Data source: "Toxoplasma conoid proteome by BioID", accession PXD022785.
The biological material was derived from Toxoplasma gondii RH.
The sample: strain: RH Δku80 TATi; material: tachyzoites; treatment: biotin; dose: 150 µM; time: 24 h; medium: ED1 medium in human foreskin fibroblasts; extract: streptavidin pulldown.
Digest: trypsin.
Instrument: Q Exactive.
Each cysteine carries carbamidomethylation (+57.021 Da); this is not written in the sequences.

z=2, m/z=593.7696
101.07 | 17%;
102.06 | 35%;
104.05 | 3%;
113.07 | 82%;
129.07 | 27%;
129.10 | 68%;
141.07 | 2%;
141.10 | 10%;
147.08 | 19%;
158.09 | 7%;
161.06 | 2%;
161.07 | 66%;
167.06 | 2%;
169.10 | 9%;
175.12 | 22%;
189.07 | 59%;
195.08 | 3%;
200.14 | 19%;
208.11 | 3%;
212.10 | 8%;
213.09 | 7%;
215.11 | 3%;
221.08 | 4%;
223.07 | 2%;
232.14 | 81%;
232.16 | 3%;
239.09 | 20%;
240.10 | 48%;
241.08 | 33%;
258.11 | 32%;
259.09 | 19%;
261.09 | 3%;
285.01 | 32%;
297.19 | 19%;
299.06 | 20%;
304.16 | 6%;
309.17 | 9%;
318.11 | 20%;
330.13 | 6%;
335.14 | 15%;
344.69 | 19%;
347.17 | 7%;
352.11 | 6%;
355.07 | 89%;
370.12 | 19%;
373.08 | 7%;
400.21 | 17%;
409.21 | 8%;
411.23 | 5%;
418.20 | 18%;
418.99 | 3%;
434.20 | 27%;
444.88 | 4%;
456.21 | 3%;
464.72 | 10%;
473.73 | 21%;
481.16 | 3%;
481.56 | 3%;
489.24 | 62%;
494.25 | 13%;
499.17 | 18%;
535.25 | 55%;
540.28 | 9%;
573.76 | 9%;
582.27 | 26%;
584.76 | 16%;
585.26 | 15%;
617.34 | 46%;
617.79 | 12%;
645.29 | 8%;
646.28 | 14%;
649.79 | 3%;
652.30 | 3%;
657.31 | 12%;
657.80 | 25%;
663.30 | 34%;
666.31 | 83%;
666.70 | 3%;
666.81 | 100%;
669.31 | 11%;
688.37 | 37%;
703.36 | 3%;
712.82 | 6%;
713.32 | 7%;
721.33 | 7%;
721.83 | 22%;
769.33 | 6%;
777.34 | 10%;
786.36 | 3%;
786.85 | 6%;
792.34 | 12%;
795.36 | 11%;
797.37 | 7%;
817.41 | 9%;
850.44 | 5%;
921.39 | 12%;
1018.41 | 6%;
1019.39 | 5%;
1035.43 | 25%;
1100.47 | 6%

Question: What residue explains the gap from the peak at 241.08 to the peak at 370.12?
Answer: Measured gap 129.04 versus residue mass 129.04: a match to glutamate (E).

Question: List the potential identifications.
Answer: [Gln->pyro-Glu]-QEEEAKANER
Probability correct: 99%

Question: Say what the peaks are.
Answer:
ion	m/z
y4	489.24
y5	617.34
y6	688.37
imm E	102.06
b2	241.08
y1	175.12
y8^2	473.73
y6^2	344.69
b3	370.12
y3	418.20
b4	499.17
y7-H2O^2	400.21
imm Q	101.07
precursor-H2O^2	584.76
precursor-NH3^2	585.26
y8-H2O^2	464.72
y5^2	309.17
y7	817.41
y7^2	409.21
a2	213.09
y1-NH3	158.09
int EEA	330.13
y2	304.16
b3-H2O	352.11
b4-H2O	481.16
b2-H2O	223.07
Apparently also in the isolation window: GMEQPAKNEEQTSDGR/3 at m/z 592.93, with b2 189.07, y2 232.14, b3 318.11, y3 347.17, y4 434.20, y5 535.25, y6 663.30, y8 921.39, y9 1035.43